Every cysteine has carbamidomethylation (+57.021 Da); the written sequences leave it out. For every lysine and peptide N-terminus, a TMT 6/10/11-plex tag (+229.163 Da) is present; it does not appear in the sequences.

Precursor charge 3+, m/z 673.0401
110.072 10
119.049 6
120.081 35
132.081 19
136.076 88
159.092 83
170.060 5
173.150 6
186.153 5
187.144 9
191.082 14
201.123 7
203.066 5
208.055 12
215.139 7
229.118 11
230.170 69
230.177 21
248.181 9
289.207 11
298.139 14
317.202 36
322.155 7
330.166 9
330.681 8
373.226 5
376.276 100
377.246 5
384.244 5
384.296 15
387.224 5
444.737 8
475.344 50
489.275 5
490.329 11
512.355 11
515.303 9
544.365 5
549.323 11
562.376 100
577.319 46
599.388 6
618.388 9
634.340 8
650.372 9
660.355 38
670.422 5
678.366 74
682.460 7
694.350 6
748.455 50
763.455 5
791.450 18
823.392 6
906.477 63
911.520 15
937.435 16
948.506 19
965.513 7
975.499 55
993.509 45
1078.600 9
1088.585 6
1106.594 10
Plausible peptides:
1) SPYTLDSLYWSVK: confident, 99%
Modifications: only the fixed ones
Molecular formula: C90[13C]8H147N17[15N]2O26
Precursor mass error: +0.5 ppm
Intensity explained: 76%
Bonds covered: 11 of 12
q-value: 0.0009
From protein: Ribosomal biogenesis protein LAS1L (LAS1L, Q9Y4W2)
Organism: Homo sapiens
Precursor neutral mass: 2016.098 Da
Order taken from the database: P2-Y3
Fragment annotation: 136.076 = Y immonium; 159.092 = W immonium; 187.144 = internal TL-28; 201.123 = internal SL; 203.066 = internal DS; 215.139 = internal TL; 229.118 = internal LD; 230.170 = cleaved tag; 289.207 = a1; 317.202 = b1; 330.166 = internal TLD; 376.276 = y1; 475.344 = y2; 544.365 = y3-18; 549.323 = a3; 562.376 = y3; 577.319 = b3; 650.372 = a4; 660.355 = b4-18; 678.366 = b4; 748.455 = y4; 763.455 = a5; 791.450 = b5; 906.477 = b6; 911.520 = y5; 965.513 = a7; 975.499 = b7-18; 993.509 = b7; 1078.600 = a8; 1088.585 = b8-18; 1106.594 = b8

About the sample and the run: The sample material stems from Homo sapiens. Protease used: trypsin. Spectra were recorded on Q Exactive HF using HCD fragmentation.